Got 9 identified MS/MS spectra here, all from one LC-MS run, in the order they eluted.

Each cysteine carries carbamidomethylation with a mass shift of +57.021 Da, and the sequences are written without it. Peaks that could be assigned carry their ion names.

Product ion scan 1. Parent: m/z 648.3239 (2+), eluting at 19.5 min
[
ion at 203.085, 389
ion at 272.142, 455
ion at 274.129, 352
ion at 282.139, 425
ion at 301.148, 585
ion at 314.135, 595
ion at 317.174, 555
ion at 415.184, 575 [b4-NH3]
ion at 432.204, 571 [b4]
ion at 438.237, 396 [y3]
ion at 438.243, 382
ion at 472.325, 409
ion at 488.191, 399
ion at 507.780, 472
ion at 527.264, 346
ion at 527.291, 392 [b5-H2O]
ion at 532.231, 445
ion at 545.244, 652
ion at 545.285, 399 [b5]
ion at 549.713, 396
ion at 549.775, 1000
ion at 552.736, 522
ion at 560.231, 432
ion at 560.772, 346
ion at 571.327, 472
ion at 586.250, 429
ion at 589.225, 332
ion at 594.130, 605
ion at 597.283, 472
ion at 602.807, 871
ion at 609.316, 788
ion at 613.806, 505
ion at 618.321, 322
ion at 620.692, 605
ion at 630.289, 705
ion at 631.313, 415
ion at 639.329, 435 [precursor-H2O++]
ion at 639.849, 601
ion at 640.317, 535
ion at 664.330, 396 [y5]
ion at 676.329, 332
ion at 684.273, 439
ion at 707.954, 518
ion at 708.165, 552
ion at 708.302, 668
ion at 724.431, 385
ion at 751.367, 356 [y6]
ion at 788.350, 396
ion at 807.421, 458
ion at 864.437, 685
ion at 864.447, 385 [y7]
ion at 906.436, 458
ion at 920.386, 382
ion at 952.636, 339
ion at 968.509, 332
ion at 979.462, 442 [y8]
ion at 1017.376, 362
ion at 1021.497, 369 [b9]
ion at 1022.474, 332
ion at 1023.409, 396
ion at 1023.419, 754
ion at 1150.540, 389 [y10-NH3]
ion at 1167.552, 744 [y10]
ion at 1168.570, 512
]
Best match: KSTDLSPEYQK
Assignment confidence: 99%
Lower-ranked matches: none close

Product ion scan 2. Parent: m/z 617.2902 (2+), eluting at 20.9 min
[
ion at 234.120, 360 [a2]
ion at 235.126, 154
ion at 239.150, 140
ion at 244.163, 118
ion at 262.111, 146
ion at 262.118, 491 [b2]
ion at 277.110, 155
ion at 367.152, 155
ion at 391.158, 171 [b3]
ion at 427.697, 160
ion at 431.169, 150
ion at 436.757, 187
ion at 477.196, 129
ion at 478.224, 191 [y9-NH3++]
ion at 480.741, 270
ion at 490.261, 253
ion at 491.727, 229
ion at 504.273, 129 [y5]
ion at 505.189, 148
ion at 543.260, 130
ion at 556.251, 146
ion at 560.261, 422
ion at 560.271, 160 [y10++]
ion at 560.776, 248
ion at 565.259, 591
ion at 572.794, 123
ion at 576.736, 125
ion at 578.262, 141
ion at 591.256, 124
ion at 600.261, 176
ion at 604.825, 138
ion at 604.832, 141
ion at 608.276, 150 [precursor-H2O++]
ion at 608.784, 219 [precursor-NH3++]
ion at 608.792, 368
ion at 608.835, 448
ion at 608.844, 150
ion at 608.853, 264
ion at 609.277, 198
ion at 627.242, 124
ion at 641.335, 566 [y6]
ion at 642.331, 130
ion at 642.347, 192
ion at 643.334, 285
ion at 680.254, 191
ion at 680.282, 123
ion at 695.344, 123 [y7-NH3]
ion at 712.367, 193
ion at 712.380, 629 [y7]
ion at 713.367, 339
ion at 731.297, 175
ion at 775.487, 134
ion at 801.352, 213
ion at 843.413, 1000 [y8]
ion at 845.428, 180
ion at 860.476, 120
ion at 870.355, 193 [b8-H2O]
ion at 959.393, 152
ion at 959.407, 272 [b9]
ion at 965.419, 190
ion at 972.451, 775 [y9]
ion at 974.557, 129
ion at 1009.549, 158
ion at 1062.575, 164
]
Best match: NFEMAHASAQK
Assignment confidence: 99%
Lower-ranked matches: none close

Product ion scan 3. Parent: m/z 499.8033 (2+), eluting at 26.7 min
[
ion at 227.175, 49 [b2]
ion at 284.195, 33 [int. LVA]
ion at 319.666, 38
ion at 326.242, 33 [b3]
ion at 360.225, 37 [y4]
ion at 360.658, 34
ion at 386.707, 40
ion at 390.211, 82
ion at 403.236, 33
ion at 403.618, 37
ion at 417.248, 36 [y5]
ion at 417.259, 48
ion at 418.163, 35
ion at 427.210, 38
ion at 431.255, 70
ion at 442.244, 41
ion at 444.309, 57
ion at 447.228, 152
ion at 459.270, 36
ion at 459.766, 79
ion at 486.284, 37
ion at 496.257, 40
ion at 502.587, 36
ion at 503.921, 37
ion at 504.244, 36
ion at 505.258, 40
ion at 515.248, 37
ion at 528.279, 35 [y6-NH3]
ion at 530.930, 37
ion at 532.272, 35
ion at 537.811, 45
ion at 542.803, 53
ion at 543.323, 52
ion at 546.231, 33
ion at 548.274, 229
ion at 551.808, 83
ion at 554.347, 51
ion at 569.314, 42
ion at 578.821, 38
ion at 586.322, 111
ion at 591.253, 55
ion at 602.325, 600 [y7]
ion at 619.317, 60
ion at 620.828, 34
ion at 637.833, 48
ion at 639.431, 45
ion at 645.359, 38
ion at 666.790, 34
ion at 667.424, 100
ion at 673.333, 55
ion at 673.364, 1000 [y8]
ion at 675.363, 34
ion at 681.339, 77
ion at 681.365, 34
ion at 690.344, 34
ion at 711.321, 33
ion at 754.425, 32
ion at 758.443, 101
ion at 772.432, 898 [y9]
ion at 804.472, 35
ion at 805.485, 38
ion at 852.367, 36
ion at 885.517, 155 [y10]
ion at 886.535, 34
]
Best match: ILVAGQGGVGK
Assignment confidence: 99%
Lower-ranked matches: none close

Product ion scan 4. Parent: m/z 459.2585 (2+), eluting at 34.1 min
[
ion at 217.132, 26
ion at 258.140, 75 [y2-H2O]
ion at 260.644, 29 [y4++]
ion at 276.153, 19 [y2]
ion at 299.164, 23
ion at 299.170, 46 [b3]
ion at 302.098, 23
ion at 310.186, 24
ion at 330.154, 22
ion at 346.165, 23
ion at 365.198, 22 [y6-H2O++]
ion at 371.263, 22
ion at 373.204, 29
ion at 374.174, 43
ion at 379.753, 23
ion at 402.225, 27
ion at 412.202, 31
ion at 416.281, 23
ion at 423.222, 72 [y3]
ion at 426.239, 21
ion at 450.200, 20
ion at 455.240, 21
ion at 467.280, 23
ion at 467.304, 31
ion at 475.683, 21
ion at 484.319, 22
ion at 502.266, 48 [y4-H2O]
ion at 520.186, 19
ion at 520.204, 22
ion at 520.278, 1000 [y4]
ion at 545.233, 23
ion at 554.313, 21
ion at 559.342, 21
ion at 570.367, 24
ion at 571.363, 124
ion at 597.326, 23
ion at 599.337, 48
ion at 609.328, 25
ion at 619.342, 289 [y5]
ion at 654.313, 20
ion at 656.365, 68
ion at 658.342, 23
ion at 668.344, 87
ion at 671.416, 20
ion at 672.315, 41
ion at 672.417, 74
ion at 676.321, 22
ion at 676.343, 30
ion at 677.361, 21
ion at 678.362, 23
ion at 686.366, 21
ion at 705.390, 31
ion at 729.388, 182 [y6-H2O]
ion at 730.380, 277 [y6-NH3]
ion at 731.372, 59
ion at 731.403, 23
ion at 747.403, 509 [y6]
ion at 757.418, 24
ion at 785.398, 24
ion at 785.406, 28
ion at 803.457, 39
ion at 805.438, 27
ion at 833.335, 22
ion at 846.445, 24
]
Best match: AVQVPFEK
Assignment confidence: 98%
Lower-ranked matches: none close

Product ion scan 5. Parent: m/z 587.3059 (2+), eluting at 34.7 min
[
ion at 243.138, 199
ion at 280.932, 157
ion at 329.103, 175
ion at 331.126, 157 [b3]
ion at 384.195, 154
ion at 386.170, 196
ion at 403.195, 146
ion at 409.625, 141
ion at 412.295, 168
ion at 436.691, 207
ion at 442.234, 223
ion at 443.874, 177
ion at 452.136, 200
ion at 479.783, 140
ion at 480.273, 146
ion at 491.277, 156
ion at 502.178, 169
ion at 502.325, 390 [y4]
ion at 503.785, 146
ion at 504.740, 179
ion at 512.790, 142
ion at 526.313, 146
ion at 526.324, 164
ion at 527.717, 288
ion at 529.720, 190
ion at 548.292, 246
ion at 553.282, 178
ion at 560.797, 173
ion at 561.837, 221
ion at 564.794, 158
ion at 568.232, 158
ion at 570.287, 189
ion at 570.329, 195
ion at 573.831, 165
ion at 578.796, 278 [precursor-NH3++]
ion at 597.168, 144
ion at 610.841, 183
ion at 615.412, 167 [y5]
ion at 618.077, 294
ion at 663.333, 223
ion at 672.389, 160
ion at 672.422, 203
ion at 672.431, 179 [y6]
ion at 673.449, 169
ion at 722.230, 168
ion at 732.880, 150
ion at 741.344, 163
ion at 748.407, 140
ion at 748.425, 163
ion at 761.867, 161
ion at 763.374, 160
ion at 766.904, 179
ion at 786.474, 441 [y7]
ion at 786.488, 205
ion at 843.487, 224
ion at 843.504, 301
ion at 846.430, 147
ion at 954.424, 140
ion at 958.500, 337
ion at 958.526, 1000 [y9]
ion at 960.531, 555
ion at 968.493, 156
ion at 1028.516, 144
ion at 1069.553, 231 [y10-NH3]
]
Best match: SQDGNGIELIK
Assignment confidence: 99%
Lower-ranked matches: none close

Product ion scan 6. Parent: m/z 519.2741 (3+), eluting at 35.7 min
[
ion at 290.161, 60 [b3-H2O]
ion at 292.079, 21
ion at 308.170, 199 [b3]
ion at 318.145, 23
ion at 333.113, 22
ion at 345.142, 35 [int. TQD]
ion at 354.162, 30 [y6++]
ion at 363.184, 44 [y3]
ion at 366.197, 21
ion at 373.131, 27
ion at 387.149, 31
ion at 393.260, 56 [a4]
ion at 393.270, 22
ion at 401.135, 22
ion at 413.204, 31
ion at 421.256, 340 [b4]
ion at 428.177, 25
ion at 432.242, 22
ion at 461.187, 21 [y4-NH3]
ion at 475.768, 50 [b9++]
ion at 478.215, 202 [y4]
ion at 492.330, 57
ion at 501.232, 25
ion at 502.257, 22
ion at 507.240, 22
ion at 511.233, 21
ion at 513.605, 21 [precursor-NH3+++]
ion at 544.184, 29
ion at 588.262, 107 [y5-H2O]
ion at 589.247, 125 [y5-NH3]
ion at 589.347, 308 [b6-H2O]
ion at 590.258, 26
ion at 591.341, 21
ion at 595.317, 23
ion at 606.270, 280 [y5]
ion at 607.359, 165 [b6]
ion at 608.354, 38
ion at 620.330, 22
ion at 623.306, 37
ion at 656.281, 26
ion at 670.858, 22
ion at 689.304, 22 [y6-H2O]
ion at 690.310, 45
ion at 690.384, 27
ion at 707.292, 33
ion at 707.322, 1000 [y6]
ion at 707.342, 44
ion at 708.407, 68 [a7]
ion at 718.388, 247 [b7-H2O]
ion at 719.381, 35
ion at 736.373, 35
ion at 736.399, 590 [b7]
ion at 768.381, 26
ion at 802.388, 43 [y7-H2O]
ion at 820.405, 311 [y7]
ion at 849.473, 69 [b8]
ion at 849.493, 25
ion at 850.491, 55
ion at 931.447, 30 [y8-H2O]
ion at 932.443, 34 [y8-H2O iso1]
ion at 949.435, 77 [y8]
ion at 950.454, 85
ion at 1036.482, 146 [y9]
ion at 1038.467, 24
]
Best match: HGLIVSEITQDESK
Assignment confidence: 99%
Lower-ranked matches: none close

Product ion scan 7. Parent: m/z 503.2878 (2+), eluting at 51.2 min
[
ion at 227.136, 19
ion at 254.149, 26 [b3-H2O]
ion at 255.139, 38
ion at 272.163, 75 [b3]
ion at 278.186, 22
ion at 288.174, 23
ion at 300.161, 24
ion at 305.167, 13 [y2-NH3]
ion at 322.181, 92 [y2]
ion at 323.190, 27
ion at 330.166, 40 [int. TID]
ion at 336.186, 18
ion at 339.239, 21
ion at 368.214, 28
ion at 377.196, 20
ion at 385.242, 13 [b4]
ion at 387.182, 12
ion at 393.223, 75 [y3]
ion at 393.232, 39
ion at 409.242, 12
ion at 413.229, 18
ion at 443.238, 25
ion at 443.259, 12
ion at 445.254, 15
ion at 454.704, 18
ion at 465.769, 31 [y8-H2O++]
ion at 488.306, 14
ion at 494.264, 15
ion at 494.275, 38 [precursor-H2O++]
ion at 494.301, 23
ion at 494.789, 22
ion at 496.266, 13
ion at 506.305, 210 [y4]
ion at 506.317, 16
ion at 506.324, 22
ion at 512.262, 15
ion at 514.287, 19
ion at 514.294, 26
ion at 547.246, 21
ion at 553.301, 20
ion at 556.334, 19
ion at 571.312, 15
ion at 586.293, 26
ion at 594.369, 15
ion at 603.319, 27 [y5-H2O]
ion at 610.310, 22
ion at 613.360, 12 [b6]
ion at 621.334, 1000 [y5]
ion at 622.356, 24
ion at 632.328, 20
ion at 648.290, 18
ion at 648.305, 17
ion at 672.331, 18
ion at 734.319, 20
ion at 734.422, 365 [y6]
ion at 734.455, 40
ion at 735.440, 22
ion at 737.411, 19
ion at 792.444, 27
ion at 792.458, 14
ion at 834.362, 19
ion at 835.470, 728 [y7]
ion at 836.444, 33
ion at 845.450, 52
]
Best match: GITIDLAFR
Assignment confidence: 99%
Lower-ranked matches: none close

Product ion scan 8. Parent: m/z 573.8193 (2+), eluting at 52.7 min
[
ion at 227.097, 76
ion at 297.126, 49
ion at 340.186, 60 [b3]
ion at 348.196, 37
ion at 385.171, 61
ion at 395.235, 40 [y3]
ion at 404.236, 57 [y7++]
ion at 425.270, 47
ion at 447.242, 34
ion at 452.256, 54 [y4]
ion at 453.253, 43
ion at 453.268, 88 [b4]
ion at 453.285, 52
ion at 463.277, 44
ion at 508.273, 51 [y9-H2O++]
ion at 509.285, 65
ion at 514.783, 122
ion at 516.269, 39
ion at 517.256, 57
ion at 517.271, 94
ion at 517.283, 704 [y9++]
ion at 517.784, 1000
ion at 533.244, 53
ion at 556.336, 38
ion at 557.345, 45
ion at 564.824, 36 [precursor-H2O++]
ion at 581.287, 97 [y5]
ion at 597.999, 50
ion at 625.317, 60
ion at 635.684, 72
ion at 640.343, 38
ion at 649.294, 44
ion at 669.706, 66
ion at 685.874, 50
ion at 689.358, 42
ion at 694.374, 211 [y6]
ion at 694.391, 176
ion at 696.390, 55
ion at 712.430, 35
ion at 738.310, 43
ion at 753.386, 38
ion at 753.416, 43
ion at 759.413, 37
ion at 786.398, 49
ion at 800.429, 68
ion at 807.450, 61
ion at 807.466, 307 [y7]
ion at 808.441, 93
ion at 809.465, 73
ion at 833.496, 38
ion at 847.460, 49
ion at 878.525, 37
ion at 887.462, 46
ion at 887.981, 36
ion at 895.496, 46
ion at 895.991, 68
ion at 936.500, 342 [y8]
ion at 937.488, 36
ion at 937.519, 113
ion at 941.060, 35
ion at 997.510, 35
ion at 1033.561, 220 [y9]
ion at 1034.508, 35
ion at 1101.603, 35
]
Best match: LPEILEGFTK
Assignment confidence: 99%
Lower-ranked matches: none close

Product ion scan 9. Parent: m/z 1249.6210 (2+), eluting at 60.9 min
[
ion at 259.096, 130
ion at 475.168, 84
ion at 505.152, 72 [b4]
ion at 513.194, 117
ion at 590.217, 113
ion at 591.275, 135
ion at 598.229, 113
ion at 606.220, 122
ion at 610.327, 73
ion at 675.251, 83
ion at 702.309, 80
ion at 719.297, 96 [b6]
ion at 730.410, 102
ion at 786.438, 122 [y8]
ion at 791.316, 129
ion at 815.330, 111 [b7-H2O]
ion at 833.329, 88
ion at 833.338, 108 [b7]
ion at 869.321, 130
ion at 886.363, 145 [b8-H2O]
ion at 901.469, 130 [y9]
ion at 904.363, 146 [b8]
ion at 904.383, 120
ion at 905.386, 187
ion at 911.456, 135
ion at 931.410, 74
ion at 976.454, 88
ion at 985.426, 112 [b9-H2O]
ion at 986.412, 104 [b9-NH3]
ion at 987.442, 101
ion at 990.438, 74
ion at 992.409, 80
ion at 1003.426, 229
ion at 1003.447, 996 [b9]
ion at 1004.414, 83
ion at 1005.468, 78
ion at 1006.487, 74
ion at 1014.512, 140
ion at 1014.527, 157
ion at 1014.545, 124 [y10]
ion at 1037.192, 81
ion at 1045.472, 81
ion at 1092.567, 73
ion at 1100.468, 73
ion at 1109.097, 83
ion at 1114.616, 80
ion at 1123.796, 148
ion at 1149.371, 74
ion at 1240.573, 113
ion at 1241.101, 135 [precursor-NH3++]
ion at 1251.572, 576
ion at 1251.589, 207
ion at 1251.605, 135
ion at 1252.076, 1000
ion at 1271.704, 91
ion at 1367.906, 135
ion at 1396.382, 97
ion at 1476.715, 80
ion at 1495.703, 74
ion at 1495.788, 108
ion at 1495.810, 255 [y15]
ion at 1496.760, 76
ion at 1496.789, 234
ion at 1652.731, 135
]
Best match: DMEETINAVPADVVIDGSPIDLGK
Assignment confidence: 90%
Lower-ranked matches: none close

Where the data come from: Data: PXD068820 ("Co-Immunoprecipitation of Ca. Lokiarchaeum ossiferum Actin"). Sample organism: Candidatus Lokiarchaeum ossiferum. Conditions of this sample: material: formaldehyde-crosslinked cell lysate; treatment: anti-Lokiactin antibody pull-down; extract: immunoprecipitation, on-bead digest. Proteins were subjected to digestion with trypsin. Spectrometer: timsTOF HT.